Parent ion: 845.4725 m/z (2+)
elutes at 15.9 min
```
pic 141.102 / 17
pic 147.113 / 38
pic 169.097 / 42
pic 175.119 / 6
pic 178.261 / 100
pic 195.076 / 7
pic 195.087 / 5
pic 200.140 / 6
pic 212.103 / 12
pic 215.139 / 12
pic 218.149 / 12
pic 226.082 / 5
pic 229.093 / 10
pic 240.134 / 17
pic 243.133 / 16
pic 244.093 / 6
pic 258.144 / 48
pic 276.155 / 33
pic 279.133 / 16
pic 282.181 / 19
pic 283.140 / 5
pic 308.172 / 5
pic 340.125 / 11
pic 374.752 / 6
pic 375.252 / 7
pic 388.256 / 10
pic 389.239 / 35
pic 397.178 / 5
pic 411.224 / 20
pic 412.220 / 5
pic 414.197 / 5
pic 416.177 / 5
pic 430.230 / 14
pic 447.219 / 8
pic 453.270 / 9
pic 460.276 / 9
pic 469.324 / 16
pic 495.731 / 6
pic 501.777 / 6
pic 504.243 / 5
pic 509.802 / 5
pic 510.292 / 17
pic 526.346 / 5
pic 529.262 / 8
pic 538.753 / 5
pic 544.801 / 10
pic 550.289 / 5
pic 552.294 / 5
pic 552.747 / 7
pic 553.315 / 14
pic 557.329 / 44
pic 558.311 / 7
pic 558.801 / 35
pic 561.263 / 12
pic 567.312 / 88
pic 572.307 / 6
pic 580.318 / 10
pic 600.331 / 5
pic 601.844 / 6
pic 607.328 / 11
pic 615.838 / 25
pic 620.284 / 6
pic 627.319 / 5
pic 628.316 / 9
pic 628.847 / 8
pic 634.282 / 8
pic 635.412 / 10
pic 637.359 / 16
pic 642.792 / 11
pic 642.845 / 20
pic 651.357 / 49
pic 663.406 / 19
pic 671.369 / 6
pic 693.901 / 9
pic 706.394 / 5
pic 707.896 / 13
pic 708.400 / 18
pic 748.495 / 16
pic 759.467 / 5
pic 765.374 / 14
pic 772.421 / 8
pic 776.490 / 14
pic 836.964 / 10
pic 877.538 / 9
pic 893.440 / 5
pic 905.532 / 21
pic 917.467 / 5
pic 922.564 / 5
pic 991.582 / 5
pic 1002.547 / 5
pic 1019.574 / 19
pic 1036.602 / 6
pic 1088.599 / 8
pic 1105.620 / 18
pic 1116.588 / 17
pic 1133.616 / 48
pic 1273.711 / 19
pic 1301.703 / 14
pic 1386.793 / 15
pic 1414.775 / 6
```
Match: KAIRGHLENNPALEK
P(correct): 99%
Elemental formula: C73H124N24O22 | Calculated mass: 1688.9322 Da | Matched intensity: 67% | Cleavages seen: 12 of 14 | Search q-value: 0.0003 | Measured neutral mass: 1688.930 Da
Peaks accounted for: 147.113 [y1], 276.155 [y2], 389.239 [y3], 460.276 [y4], 557.329 [y5], 671.369 [y6], 200.140 [b2], 469.324 [b4], 526.346 [b5], 663.406 [b6], 776.490 [b7], 905.532 [b8], 453.270 [b8^2], 1019.574 [b9], 510.292 [b9^2], 1133.616 [b10], 567.312 [b10^2], 615.838 [b11^2], 1301.703 [b12], 651.357 [b12^2], 707.896 [b13^2], 772.421 [b14^2], 258.144 [y2-H2O], 759.467 [b7-NH3], 1002.547 [b9-NH3], 501.777 [b9-NH3^2], 1116.588 [b10-NH3], 558.311 [b10-H2O^2], 558.801 [b10-NH3^2], 607.328 [b11-NH3^2], 642.845 [b12-NH3^2], 635.412 [a6], 748.495 [a7], 877.538 [a8], 991.582 [a9], 1105.620 [a10], 1273.711 [a12], 836.964 [precursor-NH3^2], 141.102 [PA-CO internal], 169.097 [PA internal], 195.087 [GH internal], 212.103 [NP internal], 215.139 [LE-CO internal], 226.082 [EN-H2O internal], 229.093 [NN internal], 243.133 [LE internal], 244.093 [EN internal], 282.181 [PAL internal], 283.140 [NPA internal], 308.172 [GHL internal], 411.224 [PALE internal], 708.400 [b13^2+i]

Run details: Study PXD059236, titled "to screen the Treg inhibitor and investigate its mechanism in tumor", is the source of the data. Sample: Homo sapiens. 293T-RUNX1-Clu-Myc cells pretreated with MG132 (5 µM, 1 h), then Lac for 6 h; anti-RUNX1 or IgG immunoprecipitation, SDS-PAGE with silver staining, gel strips cut into 2 mm slices, in-gel digestion; Orbitrap Fusion Lumos LC-MS/MS. Recorded for this sample: strain: HEK293T expressing RUNX1-Clu-Myc; genotype: overexpression of RUNX1-Clu-Myc; treatment: MG132 then Lanatoside C; dose: MG132 5 µM; time: MG132 1 h, then Lanatoside C 6 h. Peptides were produced with trypsin as the protease. Instrument: Orbitrap Fusion Lumos (fragmentation by HCD).